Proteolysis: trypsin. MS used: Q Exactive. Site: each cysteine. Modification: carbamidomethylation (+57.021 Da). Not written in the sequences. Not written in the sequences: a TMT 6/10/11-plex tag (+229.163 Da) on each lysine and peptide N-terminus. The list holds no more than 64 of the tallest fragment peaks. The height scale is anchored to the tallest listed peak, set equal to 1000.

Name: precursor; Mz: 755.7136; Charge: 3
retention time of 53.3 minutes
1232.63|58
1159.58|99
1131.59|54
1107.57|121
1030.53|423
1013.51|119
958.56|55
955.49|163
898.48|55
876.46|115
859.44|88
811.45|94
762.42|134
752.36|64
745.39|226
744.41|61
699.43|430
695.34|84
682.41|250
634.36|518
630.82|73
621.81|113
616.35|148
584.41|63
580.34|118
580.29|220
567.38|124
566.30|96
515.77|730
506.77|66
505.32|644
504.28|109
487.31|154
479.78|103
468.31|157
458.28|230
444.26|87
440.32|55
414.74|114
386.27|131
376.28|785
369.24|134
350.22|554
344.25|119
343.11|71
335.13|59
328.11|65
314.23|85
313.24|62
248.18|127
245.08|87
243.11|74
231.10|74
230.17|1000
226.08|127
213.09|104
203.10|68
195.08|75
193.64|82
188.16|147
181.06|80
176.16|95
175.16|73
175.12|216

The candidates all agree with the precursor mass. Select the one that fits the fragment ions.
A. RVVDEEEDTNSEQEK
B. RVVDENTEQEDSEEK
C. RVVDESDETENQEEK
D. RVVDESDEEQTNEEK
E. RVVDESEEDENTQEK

Answer: C

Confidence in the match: 0.99
Fragment annotation: 376.28 -> y1 +K, 505.32 -> y2 +E, 634.36 -> y3 +E, 762.42 -> y4 +Q, 876.46 -> y5 +N, 386.27 -> b1 +R, 193.64 -> b1^2+, 584.41 -> b3 +VV, 699.43 -> b4 +D, 350.22 -> b4^2+, 414.74 -> b5^2+ +E, 1030.53 -> b7 +SD, 515.77 -> b7^2+, 1159.58 -> b8 +E, 580.29 -> b8^2+, 630.82 -> b9^2+ +T, 695.34 -> b10^2+ +E, 752.36 -> b11^2+ +N, 487.31 -> y2-18, 616.35 -> y3-18, 744.41 -> y4-18, 745.39 -> y4-17, 859.44 -> y5-17, 468.31 -> b2-17, 567.38 -> b3-17, 682.41 -> b4-17, 811.45 -> b5-17, 898.48 -> b6-17, 1013.51 -> b7-17, 506.77 -> b7-18^2+, 621.81 -> b9-18^2+, 203.10 -> int(ET-28), 213.09 -> int(ET-18), 231.10 -> int(ET), 243.11 -> int(NQ), 245.08 -> int(DE), 230.17 -> cleaved tag